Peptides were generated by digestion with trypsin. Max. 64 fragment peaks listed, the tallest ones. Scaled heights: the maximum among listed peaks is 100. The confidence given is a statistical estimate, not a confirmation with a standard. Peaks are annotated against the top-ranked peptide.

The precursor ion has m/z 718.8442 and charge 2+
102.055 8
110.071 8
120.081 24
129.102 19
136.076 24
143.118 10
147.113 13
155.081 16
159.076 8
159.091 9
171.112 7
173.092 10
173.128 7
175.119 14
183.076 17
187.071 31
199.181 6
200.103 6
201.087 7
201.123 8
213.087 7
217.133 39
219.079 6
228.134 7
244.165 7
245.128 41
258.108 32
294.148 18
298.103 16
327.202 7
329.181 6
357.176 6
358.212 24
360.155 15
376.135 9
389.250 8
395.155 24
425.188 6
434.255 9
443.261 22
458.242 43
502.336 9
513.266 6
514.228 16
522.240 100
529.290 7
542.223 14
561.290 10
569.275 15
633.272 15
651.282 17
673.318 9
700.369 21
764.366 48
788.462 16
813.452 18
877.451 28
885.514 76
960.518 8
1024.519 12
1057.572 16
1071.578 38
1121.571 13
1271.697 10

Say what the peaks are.
y1 +K 147.113, y2 +M[+15.9949] 294.148, y3 +M 425.188, y4 +P 522.240, y5 +E 651.282, y6 +L 764.366, y7 +I 877.451, y8 +F 1024.519, y9 +P 1121.571, y9²⁺ 561.290, b2 +EA 201.087, b6 673.318, y1-H2O 129.102, y4-CH4SO 458.242, y5-H2O 633.272, y6-CH4SO 700.369, y7-CH4SO 813.452, y8-CH4SO 960.518, y9-CH4SO 1057.572, y9-CH4SO²⁺ 529.290, b2-H2O 183.076, b3-H2O 298.103, b4-H2O 395.155, b5-H2O 542.223, a1 102.055, a2 173.092, int(PFI) 358.212, int(DPF) 360.155, int(PMM[+15.9949]) 376.135, immonium F 120.081

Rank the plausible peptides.
EADPFILEPMM[+15.9949]K (highly likely, 95%)

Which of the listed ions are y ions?
y1, y2, y3, y4, y5, y6, y7, y8 and y9.

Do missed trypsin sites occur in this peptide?
There are none.

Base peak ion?
Ion: y4. m/z: 522.240. Corresponds to the last 4 residues (PMMK), charge 1+.

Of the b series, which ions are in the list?
b2 and b6.